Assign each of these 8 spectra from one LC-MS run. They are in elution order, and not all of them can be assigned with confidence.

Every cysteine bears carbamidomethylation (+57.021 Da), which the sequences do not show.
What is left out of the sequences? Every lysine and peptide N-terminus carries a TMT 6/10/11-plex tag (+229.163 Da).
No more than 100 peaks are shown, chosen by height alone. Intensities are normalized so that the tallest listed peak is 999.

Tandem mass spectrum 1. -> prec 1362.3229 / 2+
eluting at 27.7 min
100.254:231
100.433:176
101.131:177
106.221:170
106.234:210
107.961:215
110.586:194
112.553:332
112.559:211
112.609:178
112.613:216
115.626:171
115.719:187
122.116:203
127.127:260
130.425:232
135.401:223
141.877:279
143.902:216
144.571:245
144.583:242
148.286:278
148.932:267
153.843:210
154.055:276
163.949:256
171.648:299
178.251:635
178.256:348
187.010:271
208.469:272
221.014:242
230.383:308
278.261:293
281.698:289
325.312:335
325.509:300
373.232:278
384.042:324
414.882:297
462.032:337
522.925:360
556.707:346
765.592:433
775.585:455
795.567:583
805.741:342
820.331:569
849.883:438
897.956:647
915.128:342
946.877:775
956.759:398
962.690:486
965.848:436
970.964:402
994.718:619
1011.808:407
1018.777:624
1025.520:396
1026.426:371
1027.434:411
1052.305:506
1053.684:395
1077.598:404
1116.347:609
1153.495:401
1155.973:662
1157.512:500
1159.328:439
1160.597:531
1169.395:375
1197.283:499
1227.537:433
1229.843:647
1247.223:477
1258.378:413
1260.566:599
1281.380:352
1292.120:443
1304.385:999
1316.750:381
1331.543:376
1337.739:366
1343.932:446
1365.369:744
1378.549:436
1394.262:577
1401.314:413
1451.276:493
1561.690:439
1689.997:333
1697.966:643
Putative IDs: unknown

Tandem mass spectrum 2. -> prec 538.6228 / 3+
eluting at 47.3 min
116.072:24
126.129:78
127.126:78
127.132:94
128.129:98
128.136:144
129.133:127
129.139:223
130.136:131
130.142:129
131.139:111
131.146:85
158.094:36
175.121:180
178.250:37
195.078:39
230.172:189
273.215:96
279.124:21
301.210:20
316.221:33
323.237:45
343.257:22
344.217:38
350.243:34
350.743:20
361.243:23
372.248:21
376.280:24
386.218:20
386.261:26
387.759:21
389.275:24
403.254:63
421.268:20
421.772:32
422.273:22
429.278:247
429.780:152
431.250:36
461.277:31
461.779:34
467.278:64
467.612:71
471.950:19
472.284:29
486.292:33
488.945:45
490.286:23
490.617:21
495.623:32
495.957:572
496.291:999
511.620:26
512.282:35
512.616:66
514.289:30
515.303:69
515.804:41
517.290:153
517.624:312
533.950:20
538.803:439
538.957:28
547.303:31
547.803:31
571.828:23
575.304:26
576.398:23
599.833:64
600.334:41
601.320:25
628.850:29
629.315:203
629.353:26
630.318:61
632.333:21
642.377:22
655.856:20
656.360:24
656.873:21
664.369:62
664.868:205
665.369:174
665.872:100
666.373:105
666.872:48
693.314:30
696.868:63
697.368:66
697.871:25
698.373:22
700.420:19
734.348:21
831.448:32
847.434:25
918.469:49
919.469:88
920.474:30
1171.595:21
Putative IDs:
1. NSM(+15.99)DM(+15.99)EKIR [90%]
Precursor mass error: +9.1 ppm
From protein: Cobyric acid synthase (cobQ, B8G242)
Identified fragments:
126.13 → reporter
127.13 → reporter
127.13 → reporter
128.13 → reporter
128.14 → reporter
129.13 → reporter
129.14 → reporter
130.14 → reporter
130.14 → reporter
131.14 → reporter
131.15 → reporter
158.09 → y1-17
175.12 → y1
230.17 → whole tag
316.22 → a1
323.24 → y3^2
344.22 → b1
387.76 → y4^2
403.25 → a2
429.28 → y5-64^2
429.78 → y5-64^2+i
431.25 → b2
461.28 → y5^2
461.78 → y5^2+i
514.29 → b3-64
517.29 → parent-64^3
629.32 → b4-64
630.32 → b4-64+i
693.31 → b4

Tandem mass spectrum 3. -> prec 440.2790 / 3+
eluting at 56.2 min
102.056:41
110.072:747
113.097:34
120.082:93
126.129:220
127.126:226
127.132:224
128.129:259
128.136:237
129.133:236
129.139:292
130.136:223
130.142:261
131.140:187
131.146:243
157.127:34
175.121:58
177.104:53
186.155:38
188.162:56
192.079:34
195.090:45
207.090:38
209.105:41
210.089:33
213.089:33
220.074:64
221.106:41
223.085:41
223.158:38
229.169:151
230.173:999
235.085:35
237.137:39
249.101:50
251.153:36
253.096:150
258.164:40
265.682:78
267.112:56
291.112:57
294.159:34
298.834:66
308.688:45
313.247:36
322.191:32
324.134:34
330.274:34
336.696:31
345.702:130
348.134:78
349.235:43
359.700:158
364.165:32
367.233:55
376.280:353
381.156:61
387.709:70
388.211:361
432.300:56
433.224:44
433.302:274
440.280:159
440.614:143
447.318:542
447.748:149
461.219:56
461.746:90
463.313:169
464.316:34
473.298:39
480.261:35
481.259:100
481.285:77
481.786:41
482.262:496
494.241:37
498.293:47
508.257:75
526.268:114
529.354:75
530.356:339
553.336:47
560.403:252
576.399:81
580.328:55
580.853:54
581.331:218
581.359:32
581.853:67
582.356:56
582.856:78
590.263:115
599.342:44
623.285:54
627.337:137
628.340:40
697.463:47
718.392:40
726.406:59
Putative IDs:
1. EREVLSK [70%]
Identified fragments:
102.06 → imm(E)
126.13 → reporter
127.13 → reporter
127.13 → reporter
128.13 → reporter
128.14 → reporter
129.13 → reporter
129.14 → reporter
130.14 → reporter
130.14 → reporter
131.14 → reporter
131.15 → reporter
223.16 → y2-18^2
230.17 → whole tag
258.16 → b2^2
376.28 → y1
440.28 → parent^3
440.61 → parent^3+i
463.31 → y2
464.32 → y2+i
498.29 → b2-17
576.40 → y3
627.34 → b3-17
628.34 → b3-17+i
726.41 → b4-17

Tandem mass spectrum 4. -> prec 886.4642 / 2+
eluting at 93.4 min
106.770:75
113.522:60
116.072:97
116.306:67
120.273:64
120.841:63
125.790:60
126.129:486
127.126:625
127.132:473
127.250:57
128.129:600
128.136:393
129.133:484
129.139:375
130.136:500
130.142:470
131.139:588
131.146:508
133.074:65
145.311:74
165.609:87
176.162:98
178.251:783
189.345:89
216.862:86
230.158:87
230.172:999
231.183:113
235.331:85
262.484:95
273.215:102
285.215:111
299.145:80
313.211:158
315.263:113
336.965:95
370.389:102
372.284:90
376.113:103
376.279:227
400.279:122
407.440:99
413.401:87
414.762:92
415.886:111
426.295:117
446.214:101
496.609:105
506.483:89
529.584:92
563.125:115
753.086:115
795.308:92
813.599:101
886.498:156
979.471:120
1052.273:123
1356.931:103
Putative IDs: unidentified

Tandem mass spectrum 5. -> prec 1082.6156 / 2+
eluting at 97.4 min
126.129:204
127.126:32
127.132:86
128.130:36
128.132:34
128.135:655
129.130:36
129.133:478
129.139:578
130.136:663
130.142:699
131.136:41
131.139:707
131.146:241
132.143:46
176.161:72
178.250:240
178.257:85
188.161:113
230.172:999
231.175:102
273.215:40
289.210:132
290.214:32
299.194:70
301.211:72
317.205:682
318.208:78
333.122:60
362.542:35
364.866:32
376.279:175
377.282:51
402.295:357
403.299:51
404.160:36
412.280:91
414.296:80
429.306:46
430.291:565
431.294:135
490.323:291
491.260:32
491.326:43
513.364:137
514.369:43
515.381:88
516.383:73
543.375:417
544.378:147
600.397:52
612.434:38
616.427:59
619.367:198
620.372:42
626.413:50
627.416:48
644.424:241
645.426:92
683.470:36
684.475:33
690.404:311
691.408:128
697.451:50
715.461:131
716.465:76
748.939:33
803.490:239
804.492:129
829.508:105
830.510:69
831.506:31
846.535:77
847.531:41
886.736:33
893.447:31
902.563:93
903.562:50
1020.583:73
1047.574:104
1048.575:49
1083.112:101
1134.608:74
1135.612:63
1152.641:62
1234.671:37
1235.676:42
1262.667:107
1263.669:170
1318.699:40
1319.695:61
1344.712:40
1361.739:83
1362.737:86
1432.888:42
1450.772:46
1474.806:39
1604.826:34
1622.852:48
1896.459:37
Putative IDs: not identified

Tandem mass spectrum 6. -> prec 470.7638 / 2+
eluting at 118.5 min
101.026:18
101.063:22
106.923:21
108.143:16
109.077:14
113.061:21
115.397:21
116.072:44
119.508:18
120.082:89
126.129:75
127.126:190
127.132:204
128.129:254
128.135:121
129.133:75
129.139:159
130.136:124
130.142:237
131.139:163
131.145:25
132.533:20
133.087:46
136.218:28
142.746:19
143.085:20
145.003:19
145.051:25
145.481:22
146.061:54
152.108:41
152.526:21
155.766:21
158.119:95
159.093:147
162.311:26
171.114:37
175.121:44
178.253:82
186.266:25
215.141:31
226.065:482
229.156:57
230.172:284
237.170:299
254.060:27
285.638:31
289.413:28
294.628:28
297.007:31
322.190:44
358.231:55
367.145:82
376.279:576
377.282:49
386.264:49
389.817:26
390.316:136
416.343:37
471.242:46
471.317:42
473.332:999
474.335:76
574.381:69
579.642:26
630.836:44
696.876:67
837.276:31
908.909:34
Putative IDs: unassigned

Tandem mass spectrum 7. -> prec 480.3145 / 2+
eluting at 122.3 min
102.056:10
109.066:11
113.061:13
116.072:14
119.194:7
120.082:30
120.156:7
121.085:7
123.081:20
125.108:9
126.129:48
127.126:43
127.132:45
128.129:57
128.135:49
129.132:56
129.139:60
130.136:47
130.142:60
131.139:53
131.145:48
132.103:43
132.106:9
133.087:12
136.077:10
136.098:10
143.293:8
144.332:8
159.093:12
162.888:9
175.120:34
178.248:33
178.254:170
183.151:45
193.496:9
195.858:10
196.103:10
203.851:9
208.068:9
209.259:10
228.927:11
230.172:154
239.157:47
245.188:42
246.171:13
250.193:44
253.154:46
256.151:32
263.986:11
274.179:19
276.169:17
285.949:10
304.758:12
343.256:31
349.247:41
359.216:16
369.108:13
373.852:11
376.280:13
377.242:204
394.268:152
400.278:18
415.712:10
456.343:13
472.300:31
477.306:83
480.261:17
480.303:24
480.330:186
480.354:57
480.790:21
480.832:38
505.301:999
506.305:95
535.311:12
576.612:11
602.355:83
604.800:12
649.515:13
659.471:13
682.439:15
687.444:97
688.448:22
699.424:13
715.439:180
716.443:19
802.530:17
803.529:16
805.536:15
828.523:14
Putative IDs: unknown

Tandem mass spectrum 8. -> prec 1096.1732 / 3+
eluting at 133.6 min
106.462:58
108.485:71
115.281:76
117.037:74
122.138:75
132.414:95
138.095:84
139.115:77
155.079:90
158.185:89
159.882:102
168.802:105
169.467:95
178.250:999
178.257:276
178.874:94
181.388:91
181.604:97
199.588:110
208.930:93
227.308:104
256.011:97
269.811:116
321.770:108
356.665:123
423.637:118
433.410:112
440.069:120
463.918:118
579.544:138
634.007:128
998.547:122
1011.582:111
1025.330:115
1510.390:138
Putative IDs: unidentified

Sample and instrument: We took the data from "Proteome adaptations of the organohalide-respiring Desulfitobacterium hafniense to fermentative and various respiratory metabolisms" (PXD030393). Sample source (organism): Desulfitobacterium hafniense DCB-2. Sample conditions: strain: DCB-2; material: cells; extract: OFF-Gel peptide fraction; fraction: 07. Proteins were cut into peptides with trypsin. Setup: Orbitrap Fusion Lumos, HCD.